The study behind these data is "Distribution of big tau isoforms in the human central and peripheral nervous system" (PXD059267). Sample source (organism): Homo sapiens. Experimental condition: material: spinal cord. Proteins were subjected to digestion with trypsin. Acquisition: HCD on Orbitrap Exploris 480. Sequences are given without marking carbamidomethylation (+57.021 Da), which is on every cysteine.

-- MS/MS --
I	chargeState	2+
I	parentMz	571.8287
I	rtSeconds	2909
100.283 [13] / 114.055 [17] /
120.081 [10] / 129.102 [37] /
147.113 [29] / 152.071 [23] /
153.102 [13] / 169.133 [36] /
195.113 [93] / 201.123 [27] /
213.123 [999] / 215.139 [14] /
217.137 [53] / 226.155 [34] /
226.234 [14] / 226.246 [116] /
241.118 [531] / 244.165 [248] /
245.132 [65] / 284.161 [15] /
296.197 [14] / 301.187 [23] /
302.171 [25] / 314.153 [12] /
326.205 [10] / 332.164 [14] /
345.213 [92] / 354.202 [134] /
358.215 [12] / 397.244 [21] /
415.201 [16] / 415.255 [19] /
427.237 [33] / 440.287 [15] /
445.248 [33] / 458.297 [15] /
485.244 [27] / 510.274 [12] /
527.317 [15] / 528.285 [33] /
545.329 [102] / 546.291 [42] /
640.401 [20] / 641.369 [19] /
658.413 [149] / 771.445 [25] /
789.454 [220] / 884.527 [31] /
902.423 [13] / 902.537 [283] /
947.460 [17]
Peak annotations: 114.055: a1, 129.102: y1-H2O, 147.113: y1, 201.123: int IS, 213.123: a2, 215.139: int LT, 217.137: int LM-CO, 226.155: y2-H2O, 241.118: b2, 244.165: y2, 245.132: int LM, 284.161: int SLT-H2O, 302.171: int SLT, 314.153: int MIS-H2O, 326.205: a3, 332.164: int MIS, 345.213: y3, 354.202: b3, 358.215: int LMI, 415.255: int ISLT, 440.287: y4-H2O, 445.248: int LMIS, 458.297: y4, 485.244: b4, 527.317: y5-H2O, 545.329: y5, 640.401: y6-H2O, 658.413: y6, 771.445: y7-H2O, 789.454: y7, 884.527: y8-H2O, 902.537: y8
Sequences that fit:
  (+26)-DVLMISLTPK | highly likely
Monoisotopic mass: 1141.6417 Da; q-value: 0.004; Residues the ladder does not order: D1-V2